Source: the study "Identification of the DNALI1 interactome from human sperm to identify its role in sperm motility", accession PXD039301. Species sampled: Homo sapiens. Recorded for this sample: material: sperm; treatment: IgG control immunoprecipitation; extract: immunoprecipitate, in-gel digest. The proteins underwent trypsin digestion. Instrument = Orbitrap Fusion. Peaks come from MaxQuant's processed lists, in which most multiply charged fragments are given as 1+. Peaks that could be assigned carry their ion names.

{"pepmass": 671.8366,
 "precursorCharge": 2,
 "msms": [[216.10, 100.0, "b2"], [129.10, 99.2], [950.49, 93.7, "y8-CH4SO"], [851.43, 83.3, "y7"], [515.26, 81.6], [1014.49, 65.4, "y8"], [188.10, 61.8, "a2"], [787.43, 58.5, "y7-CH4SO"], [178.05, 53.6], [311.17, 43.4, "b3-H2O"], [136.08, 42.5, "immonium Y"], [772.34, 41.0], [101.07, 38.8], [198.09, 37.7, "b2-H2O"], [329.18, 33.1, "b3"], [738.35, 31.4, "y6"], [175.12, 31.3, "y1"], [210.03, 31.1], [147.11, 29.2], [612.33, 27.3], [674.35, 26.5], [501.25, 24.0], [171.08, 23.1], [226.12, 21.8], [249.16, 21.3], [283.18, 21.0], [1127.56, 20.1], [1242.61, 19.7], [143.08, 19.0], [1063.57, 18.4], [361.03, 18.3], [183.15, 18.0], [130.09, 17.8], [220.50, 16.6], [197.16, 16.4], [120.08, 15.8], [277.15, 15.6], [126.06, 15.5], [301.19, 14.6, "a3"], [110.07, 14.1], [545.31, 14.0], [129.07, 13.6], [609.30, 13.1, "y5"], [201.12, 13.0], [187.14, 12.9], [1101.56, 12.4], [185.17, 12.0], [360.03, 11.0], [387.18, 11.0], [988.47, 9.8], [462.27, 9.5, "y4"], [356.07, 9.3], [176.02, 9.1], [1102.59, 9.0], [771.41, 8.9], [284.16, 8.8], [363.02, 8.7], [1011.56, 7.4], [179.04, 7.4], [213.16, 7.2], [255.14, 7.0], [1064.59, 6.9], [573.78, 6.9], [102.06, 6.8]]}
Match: NTLYLQ(+0.98)M(+15.99)SSLR [0.99]
Formula: C57H95N15O20S | Theoretical neutral mass: 1341.6599 Da | Error: -0.9 ppm | Intensity explained: 42% | Backbone bonds with an ion: 7 of 10 | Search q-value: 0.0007 | Protein match: Immunoglobulin heavy variable 3-64D (IGHV3-64D, A0A0J9YX35) | Measured neutral mass: 1341.659 Da | Residues whose order the peaks leave open: N1-T2, S8-L10